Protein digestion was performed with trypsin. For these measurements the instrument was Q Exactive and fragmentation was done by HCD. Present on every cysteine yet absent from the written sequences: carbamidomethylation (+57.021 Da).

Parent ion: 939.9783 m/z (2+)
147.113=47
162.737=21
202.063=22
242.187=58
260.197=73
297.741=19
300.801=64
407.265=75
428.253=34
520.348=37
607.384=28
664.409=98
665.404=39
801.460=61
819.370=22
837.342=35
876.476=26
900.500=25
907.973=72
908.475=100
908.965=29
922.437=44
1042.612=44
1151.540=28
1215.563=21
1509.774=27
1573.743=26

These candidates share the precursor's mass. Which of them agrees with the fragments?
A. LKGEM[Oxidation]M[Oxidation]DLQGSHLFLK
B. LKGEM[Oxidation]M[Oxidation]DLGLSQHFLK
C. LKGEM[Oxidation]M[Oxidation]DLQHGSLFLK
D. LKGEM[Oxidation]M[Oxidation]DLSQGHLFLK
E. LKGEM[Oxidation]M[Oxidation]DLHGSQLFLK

C, i.e. LKGEM[Oxidation]M[Oxidation]DLQHGSLFLK. Count the b and y ions that match: 10 for A, 8 for B, 13 for C, 9 for D and 9 for E.

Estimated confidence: 99%
Identified fragments: 908.48 = precursor-CH4SO^2+ iso1, 664.41 = y6, 407.27 = y3, 260.20 = y2, 907.97 = precursor-CH4SO^2+, 801.46 = y7, 242.19 = b2, 147.11 = y1, 1042.61 = y9, 520.35 = y4, 837.34 = b7, 428.25 = b4, 607.38 = y5, 819.37 = y14^2+, 1215.56 = b10